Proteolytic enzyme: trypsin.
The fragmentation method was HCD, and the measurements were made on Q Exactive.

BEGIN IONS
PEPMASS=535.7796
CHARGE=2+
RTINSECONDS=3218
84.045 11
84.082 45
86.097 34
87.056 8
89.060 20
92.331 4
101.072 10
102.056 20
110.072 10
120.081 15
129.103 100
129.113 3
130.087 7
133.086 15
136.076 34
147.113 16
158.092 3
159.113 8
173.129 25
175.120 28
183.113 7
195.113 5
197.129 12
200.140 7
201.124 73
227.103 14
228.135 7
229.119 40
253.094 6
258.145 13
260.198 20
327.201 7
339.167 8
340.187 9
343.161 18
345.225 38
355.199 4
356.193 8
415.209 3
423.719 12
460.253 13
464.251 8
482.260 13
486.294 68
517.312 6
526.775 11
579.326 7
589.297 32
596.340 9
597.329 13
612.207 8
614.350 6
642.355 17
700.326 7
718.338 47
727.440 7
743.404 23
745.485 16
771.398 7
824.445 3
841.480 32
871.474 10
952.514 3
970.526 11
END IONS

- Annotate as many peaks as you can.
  {"175.120": "y1 +R", "345.225": "y3 +GL", "460.253": "y4 +D", "589.297": "y5 +E", "718.338": "y6 +E", "423.719": "y7++ +K", "482.260": "b4", "158.092": "y1-NH3", "700.326": "y6-H2O", "415.209": "y7-NH3++", "464.251": "b4-H2O", "84.045": "a1", "197.129": "a2", "526.775": "p-H2O++", "84.082": "immonium K-NH3", "86.097": "immonium L/I", "101.072": "immonium Q", "102.056": "immonium E", "129.113": "immonium R"}

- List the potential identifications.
  (-17.03)-QLKEEDGLR
Match confidence: 99%

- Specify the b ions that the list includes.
  b4.

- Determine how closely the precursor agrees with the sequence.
  m/z (calc) = 535.7775; error = +4.0 ppm.

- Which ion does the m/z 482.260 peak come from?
  The peak at m/z 482.260 is the ion b4, which here means the first 4 residues (QLKE), charge 1+.

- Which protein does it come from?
  Vesicle-associated membrane protein-associated protein B (Vapb, Q9QY76), residues 189 to 197.